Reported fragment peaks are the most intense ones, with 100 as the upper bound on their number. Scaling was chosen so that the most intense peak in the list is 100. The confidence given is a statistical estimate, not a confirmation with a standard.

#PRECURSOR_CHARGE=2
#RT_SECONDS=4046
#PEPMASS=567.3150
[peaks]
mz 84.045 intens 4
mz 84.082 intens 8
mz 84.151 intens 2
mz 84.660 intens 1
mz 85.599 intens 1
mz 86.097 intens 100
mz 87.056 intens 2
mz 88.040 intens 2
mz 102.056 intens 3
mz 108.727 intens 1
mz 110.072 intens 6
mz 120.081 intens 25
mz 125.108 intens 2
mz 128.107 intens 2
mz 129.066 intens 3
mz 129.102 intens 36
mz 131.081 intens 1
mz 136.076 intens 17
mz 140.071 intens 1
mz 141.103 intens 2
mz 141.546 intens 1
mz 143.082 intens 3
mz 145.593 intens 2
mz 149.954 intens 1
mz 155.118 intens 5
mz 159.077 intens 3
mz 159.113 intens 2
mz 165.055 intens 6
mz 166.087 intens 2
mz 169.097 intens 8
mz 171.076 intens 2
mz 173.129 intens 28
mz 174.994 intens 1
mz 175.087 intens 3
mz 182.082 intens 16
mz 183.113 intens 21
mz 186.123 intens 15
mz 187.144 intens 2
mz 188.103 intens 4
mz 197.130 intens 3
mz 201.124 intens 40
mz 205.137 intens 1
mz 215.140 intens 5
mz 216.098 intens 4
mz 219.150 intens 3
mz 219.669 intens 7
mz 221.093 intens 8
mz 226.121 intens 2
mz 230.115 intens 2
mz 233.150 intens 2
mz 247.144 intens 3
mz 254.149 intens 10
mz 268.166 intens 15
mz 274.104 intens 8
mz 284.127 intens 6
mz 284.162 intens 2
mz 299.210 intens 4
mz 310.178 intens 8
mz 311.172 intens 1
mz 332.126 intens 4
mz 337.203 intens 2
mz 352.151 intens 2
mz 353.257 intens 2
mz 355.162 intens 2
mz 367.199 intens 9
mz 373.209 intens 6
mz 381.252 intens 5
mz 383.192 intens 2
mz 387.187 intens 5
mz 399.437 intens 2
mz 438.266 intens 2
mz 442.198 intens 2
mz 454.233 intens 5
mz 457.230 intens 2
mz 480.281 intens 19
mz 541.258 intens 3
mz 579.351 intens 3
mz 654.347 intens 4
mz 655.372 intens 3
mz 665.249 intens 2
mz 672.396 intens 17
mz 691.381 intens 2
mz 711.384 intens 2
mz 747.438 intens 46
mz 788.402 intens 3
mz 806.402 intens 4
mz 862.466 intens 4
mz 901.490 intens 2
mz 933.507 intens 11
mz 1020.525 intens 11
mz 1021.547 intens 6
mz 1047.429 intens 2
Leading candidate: LSADPAVLGKY
Chance of being right: 99%
Modified residues: none
Calculated mass: 1132.6128 Da
Share of listed intensity explained: 63%
Source protein: Transcription factor HES-4 (HES4, Q9HCC6)
Position in protein: 100-110
Organism: Homo sapiens
Neutral mass: 1132.615 Da
Order not fixed by the main ion series: P5-A6
Peaks accounted for:
m/z 182.082: y1
m/z 310.178: y2
m/z 367.199: y3
m/z 480.281: y4
m/z 579.351: y5
m/z 747.438: y7
m/z 862.466: y8
m/z 933.507: y9
m/z 1020.525: y10
m/z 201.124: b2
m/z 387.187: b4
m/z 654.347: b7
m/z 183.113: b2-H2O
m/z 254.149: b3-H2O
m/z 173.129: a2
m/z 131.081: int SA-CO
m/z 141.103: int PA-CO
m/z 159.077: int SA
m/z 169.097: int PA
m/z 186.123: int GK
m/z 268.166: int PAV
m/z 274.104: int SAD
m/z 299.210: int LGK
m/z 355.162: int ADPA
m/z 381.252: int PAVL
m/z 383.192: int DPAV
m/z 84.082: immonium K-NH3
m/z 86.097: immonium L/I
m/z 88.040: immonium D
m/z 136.076: immonium Y

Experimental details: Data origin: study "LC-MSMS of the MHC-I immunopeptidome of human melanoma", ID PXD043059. The sample comes from Homo sapiens. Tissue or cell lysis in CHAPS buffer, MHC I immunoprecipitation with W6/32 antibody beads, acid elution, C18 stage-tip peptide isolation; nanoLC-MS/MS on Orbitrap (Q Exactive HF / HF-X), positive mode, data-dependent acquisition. Conditions of this sample: extract: MHC class I immunoprecipitated peptides. The peptides went into the measurement without being digested by a protease.